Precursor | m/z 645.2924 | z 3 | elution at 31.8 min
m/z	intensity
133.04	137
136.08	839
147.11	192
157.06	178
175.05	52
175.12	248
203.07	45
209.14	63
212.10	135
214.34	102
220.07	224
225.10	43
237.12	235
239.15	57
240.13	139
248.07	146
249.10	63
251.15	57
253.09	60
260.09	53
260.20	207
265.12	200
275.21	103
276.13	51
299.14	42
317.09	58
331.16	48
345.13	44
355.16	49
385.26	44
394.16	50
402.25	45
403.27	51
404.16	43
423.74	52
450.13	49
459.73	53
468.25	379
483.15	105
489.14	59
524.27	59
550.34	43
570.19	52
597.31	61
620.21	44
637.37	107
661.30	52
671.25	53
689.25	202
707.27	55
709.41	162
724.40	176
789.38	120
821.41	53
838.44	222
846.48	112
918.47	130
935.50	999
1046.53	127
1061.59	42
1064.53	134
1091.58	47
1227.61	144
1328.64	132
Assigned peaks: a1 (133.04); imm(Y) (136.08); y1 (147.11); internal-SD (203.07); internal-PN (212.10); a2 (220.07); internal-TY-CO (237.12); b2 (248.07); internal-SDG (260.09); internal-TY (265.12); y2 (275.21); internal-FQ (276.13); internal-PNS (299.14); b3-H2O (317.09); y3-H2O (385.26); internal-TYE (394.16); y3 (403.27); b4 (450.13); y8-NH3^2 (459.73); y8^2 (468.25); b5-H2O (489.14); y4 (550.34); y5 (637.37); internal-PNSSFQ (661.30); b7-H2O (689.25); b7 (707.27); y6 (724.40); y7-NH3 (821.41); y7 (838.44); y8-NH3 (918.47); y8 (935.50); y9-H2O (1046.53); y9 (1064.53); y10 (1227.61); y11 (1328.64)
Suggested sequence: C(cam)SSDGVTYEPNSSFQKK
Confidence: 0.99
Close rivals: none
PTMs: carbamidomethylation on C1
Theoretical neutral mass: 1932.8524 Da
Precursor mass error: +1.6 ppm
Protein match: Uncharacterized protein (DPMN_031328, A0A9D4M2D1)
Observed mass: 1932.855 Da
Order not shown by the fragments: C1-S2, S3-D4, G5-V6

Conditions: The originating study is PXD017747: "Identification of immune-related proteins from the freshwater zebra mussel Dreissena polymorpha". Organism of origin: Dreissena polymorpha. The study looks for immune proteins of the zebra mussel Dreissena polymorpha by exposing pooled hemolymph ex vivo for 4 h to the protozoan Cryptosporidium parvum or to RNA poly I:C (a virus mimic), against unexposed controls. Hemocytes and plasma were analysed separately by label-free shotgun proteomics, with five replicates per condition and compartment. Peptides were generated by digestion with trypsin. Spectrometer: Q Exactive HF.